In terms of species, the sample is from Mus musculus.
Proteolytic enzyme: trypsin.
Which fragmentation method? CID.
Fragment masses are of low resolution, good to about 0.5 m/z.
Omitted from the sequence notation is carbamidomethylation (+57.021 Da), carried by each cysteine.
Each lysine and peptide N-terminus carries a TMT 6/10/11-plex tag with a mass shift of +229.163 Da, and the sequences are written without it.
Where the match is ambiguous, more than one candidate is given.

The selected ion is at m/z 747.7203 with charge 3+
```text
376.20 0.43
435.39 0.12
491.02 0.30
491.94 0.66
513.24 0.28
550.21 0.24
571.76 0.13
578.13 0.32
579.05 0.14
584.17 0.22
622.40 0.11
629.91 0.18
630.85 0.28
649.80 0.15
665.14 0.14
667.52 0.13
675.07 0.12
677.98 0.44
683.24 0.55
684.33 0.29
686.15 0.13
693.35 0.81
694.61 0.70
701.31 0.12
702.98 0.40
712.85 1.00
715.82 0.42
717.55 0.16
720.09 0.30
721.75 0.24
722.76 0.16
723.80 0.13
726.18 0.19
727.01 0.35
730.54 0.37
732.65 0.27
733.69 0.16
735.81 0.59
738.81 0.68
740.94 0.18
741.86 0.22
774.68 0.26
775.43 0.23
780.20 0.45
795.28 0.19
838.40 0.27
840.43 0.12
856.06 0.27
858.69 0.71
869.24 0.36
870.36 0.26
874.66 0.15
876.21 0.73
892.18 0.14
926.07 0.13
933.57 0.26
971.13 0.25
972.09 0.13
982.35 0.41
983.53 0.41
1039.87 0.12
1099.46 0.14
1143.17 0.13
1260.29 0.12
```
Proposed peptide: ALVAVGEICQDYDSDK
Conf.: 99%
Other candidates: none
Mods: only the fixed ones
Formula: C91[13C]8H159N21[15N]2O33S
Theoretical neutral mass: 2240.1400 Da
Precursor error: -0.4 ppm
Intensity explained: 41%
Protein: Copine-4 (Cpne4, Q8BLR2)
Location: 341-356
Organism: Mus musculus
Peak labels: 376.20 -> y(1)+, 491.02 -> y(2)+, 491.94 -> b(8)++, 513.24 -> b(3)+, 550.21 -> y(7)++, 571.76 -> b(9)++, 578.13 -> y(3)+, 579.05 -> y(3)+ 13C, 584.17 -> b(4)+, 675.07 -> y(4)-H2O+, 683.24 -> b(5)+, 684.33 -> b(5)+ 13C, 693.35 -> b(11)++ or y(4)+, 741.86 -> prec-H2O+++, 774.68 -> b(12)++, 780.20 -> y(11)++, 869.24 -> b(7)+, 870.36 -> b(7)+ 13C, 876.21 -> b(14)++, 933.57 -> b(15)++, 971.13 -> y(6)+ or y(15)++, 982.35 -> b(8)+, 1099.46 -> y(7)+